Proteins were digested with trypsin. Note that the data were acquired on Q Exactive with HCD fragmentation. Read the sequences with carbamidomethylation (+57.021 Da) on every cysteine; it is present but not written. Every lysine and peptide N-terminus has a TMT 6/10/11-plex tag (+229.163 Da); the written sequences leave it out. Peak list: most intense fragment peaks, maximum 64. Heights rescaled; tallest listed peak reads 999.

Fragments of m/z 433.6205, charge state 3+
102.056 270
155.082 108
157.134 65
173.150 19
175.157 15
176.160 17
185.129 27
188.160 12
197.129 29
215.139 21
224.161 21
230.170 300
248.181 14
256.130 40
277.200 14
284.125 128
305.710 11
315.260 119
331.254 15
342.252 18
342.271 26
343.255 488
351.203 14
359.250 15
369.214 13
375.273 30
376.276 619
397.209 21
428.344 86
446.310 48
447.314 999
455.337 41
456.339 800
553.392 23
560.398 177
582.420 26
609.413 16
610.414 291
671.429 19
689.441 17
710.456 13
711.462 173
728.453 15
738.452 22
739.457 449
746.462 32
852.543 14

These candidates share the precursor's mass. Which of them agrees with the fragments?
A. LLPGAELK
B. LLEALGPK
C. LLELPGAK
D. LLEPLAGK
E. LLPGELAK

LLPGELAK, choice E. Compare the matched b and y ions: 7 for A, 3 for B, 6 for C, 3 for D and 12 for E.

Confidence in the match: confident
Annotation: {"102.06": "immonium E", "155.08": "internal-PG", "157.13": "internal-LA-CO", "185.13": "internal-LA", "224.16": "y2^2", "230.17": "whole tag", "284.13": "internal-PGE", "315.26": "a1", "343.26": "b1", "359.25": "y1-NH3", "376.28": "y1", "397.21": "internal-LPGE", "428.34": "a2", "447.31": "y2", "456.34": "b2", "553.39": "b3", "560.40": "y3", "582.42": "a4", "610.41": "b4", "671.43": "y4-H2O", "689.44": "y4", "711.46": "a5", "728.45": "y5-H2O", "739.46": "b5", "746.46": "y5", "852.54": "b6"}